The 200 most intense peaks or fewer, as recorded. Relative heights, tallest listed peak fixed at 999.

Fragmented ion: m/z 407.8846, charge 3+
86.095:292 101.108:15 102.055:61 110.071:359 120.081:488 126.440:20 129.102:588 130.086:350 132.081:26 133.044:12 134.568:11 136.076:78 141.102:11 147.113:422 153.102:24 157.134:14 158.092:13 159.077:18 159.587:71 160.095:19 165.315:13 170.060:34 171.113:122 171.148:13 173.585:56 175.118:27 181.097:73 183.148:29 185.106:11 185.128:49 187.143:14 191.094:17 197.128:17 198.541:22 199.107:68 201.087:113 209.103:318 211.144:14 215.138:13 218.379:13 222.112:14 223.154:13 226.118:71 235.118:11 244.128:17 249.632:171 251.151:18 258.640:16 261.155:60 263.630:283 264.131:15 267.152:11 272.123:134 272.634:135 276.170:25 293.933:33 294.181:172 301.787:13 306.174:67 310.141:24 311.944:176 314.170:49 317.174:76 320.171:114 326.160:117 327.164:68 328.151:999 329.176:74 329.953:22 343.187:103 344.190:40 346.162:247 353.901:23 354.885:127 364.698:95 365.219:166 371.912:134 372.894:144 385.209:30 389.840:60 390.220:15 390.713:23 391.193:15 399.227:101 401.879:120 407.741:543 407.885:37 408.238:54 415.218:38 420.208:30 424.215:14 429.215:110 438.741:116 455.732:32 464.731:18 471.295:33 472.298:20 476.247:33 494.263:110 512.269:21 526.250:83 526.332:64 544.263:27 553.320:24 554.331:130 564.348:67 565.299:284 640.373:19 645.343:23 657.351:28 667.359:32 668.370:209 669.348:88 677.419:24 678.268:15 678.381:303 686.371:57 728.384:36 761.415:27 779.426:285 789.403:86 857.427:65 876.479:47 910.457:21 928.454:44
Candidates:
1) HAHPTLAEAFK (confidence 99%)
Mods: none
Elemental formula: C56H84N16O15
Error: +1.4 ppm
Matched intensity: 68%
Bond coverage: 9 of 10
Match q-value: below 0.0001
Species: Sordaria macrospora
Measured neutral mass: 1220.632 Da
Specificity: one end was not made by the enzyme
Order not shown by the fragments: H1-A2
Fragment matches: Imm-L/I at 86.095 | Imm-K at 101.108 | Imm-E at 102.055 | Imm-H at 110.071 | Imm-F at 120.081 | y1-H2O at 129.102 | y1-NH3 at 130.086 | y1 at 147.113 | int(LA-CO) at 157.134 | int(PT-CO) at 171.113 | b3++ at 173.585 | int(PT-H2O) at 181.097 | int(LA) at 185.128 | int(TL-CO) at 187.143 | b2-H2O at 191.094 | int(TL-H2O) at 197.128 | int(PT) at 199.107 | int(AE) at 201.087 | b2 at 209.103 | int(TL) at 215.138 | b4++ at 222.112 | int(HP) at 235.118 | b5-H2O++ at 263.630 | b5-H2O++ 13C at 264.131 | int(AEA) at 272.123 | b5++ at 272.634 | y2-H2O at 276.170 | y2 at 294.181 | int(LAE) at 314.170 | b6-H2O++ at 320.171 | b3-H2O at 328.151 | b6++ at 329.176 | b3 at 346.162 | b7++ at 364.698 | y3 at 365.219 | int(LAEA) at 385.209 | y7++ at 390.220 | precursor-H2O+++ at 401.879 | precursor+++ at 407.885 | int(TLAE) at 415.218 | b8-H2O++ at 420.208 | b8++ at 429.215 | y8++ at 438.741 | b9-H2O++ at 455.732 | b9++ at 464.731 | y4-H2O at 476.247 | y4 at 494.263 | int(PTLAE) at 512.269 | b5-H2O at 526.250 | b5 at 544.263 | y5 at 565.299 | b6 at 657.351 | y6 at 678.381 | b7 at 728.384 | y7-H2O at 761.415 | y7 at 779.426 | b8 at 857.427 | y8 at 876.479 | b9-H2O at 910.457 | b9 at 928.454

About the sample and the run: The sample was taken from Sordaria macrospora. Conditions of this sample: strain: R19027 (wild type); genotype: wild type; genome: PRJNA391581; material: mycelium; time: 7 days; medium: BMM liquid medium; method: trypsin digestion, pH 8. enzyme=trypsin.